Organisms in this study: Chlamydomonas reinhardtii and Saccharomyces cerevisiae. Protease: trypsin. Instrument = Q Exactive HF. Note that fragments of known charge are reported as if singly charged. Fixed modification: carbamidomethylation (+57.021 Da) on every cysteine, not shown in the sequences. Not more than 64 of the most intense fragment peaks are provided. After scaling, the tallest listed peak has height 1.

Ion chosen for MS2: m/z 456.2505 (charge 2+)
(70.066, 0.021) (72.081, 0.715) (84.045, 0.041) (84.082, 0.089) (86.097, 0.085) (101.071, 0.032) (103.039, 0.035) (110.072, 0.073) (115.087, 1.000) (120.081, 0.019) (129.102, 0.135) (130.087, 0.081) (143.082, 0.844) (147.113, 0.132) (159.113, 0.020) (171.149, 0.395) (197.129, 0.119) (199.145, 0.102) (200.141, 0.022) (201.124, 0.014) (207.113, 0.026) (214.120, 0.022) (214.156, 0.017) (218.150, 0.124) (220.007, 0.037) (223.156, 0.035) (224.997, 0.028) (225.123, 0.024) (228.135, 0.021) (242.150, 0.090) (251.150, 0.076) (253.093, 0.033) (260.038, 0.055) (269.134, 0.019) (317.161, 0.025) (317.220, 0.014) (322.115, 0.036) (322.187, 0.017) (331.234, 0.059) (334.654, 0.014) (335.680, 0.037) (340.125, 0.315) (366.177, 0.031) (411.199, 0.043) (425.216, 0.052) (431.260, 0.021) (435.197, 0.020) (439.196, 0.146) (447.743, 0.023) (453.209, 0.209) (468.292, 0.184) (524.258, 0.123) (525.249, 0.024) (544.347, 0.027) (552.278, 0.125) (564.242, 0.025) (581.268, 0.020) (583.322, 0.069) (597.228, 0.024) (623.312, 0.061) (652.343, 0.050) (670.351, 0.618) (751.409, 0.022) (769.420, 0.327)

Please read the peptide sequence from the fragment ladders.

From precursor m/z 456.2505 and charge 2+, the neutral mass comes to 910.486 Da.

In the y series, reading runs from the C-terminus and begins at water plus a proton (19.018):
y1 147.113: +128.095 = K
y2 218.150: +71.037 = A
y3 331.234: +113.084 = L/I
y4 468.292: +137.058 = H
y5 583.322: +115.030 = D
y6 670.351: +87.029 = S
y7 769.420: +99.069 = V
What remains between the final y ion and the whole peptide (MH+)? 142.07 = tentatively A + A

b series read N-terminus first; origin at a proton (1.007):
b 143.082: +142.075 = tentatively A + A
b 242.150: +99.068 = V
b 581.268: +339.118 = an unresolved gap
Gap from the last b ion to MH+ - H2O: 312.22 = tentatively R + R

Sequence with mass gaps: (142.075 Da)VSDHLAK. L = Leu or Ile.

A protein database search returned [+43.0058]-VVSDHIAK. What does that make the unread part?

- [+43.0058]-V: calculated 142.074, observed 142.075
Whole peptide: calculated 910.487 Da, measured 910.486.

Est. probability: 85%
Identified fragments: 147.113 [y1] | 218.150 [y2] | 331.234 [y3] | 468.292 [y4] | 583.322 [y5] | 670.351 [y6] | 335.680 [y6²⁺] | 769.420 [y7] | 143.082 [b1] | 242.150 [b2] | 581.268 [b5] | 129.102 [y1-H2O] | 130.087 [y1-NH3] | 200.141 [y2-H2O] | 201.124 [y2-NH3] | 652.343 [y6-H2O] | 751.409 [y7-H2O] | 115.087 [a1] | 214.156 [a2] | 223.156 [HI-CO internal] | 251.150 [HI internal] | 253.093 [DH internal] | 322.115 [SDH-H2O internal] | 322.187 [HIA internal] | 340.125 [SDH internal] | 366.177 [DHI internal] | 439.196 [VSDH internal] | 453.209 [SDHI internal] | 72.081 [immonium V] | 84.082 [immonium K-NH3] | 86.097 [immonium L/I] | 110.072 [immonium H]